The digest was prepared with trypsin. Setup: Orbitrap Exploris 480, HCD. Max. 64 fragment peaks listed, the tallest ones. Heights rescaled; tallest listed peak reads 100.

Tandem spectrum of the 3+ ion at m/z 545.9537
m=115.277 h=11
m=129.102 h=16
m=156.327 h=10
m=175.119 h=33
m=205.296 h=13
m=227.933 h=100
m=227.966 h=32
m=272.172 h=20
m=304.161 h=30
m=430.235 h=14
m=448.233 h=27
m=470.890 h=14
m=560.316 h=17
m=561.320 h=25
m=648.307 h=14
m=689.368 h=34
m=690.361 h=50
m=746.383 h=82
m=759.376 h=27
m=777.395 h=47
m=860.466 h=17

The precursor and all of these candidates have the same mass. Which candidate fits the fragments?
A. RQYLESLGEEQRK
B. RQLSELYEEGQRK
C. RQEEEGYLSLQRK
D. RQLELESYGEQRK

The answer is RQYLESLGEEQRK, option A.

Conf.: 99%
What each peak is:
- 560.316: y4
- 689.368: y5
- 746.383: y6
- 430.235: y7 2+
- 448.233: b3
- 561.320: b4
- 690.361: b5
- 777.395: b6
- 129.102: y1-H2O
- 759.376: b6-H2O